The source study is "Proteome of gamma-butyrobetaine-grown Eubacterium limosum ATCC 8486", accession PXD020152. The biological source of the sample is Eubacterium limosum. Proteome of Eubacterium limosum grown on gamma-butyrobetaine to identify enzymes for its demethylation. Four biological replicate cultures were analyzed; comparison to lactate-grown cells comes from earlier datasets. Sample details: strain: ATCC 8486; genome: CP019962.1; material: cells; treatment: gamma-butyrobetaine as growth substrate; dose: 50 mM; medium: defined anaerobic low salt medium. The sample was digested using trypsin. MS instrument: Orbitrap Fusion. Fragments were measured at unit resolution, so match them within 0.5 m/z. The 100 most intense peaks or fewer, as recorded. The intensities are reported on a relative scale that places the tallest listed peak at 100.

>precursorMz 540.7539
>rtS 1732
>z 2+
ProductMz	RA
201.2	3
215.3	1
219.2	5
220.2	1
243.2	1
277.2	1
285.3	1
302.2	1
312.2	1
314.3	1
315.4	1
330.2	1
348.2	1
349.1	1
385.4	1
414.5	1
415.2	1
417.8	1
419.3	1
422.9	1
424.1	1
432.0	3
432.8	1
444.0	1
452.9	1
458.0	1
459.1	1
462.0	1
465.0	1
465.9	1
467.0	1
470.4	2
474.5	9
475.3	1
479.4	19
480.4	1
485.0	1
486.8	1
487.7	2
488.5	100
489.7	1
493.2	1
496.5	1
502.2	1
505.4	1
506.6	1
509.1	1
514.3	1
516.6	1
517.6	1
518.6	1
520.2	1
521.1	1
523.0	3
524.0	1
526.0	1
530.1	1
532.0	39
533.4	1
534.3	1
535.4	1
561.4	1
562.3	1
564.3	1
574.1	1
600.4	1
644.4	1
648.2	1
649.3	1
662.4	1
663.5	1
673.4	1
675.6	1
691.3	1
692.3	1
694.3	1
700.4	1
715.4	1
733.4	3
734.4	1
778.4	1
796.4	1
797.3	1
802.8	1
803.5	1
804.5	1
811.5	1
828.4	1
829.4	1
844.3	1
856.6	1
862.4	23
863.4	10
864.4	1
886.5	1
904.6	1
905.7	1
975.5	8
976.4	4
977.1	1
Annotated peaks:
- 219.2: y2 +LS
- 733.4: b6
- 862.4: b7 +E
- 432.0: b7 2+
- 975.5: b8 +L
- 488.5: b8 2+
- 201.2: y2-H2O
- 479.4: b8-H2O 2+
- 532.0: parent-H2O 2+
- 734.4: b6 13C
- 863.4: b7 13C
- 976.4: b8 13C
Best match: FHFETAELS, probability 99%
Mods: none
Elemental formula: C50H69N11O16
Calculated monoisotopic mass: 1079.4924 Da
Error: +0.8 ppm
Explained intensity: 84%
Cleavages seen: 3 of 8
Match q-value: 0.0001
Protein match: ABC transporter substrate-binding protein (B2M23_13675, A0AAC9QVZ9)
Species: Eubacterium limosum
Measured neutral mass: 1079.493 Da
Order not shown by the fragments: F1-A6